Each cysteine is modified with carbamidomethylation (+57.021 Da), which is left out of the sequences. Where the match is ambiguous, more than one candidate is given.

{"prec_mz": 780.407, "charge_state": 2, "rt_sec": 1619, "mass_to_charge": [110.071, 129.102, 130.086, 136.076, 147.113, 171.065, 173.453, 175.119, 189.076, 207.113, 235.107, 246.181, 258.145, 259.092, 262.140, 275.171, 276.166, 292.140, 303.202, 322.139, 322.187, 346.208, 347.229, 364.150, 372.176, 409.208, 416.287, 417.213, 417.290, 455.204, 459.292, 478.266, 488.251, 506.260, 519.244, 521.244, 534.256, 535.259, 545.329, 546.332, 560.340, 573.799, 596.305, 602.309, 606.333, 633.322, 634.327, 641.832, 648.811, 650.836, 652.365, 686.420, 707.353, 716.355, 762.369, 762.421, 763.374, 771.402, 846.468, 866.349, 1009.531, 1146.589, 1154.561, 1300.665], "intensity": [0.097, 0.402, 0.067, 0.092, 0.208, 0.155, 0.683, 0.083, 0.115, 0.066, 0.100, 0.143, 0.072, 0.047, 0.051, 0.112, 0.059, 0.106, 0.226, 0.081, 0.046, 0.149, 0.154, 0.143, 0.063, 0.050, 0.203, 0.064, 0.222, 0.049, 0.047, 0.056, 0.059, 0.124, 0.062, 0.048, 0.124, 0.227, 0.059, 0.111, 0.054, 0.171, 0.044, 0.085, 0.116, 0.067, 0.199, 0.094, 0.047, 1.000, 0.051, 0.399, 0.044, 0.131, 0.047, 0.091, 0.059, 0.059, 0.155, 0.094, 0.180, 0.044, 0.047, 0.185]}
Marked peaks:
147.113,y_1 +K
246.181,y_2 +V
347.229,y_3 +T
846.468,y_8
1009.531,y_9 +Y
1146.589,y_10 +H
573.799,y_10^2
602.309,y_11^2 +G
1300.665,y_12 +P
650.836,y_12^2
716.355,y_13^2 +M
707.353,b_13^2
129.102,y_1-18
130.086,y_1-17
641.832,y_12-18^2
648.811,b_12-18^2
771.402,p-18^2
292.140,int. PGH
455.204,int. PGHY
110.071,imm H
136.076,imm Y
Best candidate: KMPGHYGNTQVTVK (99%)
Modifications: none; Calculated mass: 1558.7926 Da; Share of listed intensity explained: 41%; Bonds covered: 9 of 13; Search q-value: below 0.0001; Protein match: 50S ribosomal protein L3 (SMUL_2703, A0AA86ANU7); Residues: 146-159; Species: Sulfurospirillum multivorans; Observed mass: 1558.799 Da

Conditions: Species in the dataset: Sulfurospirillum multivorans and Sulfurospirillum cavolei NBRC 109482. Conditions of this sample: material: cells; extract: crude extract, short SDS gel cleanup. Digest: trypsin. The instrument was Orbitrap Fusion, and the fragmentation method was HCD.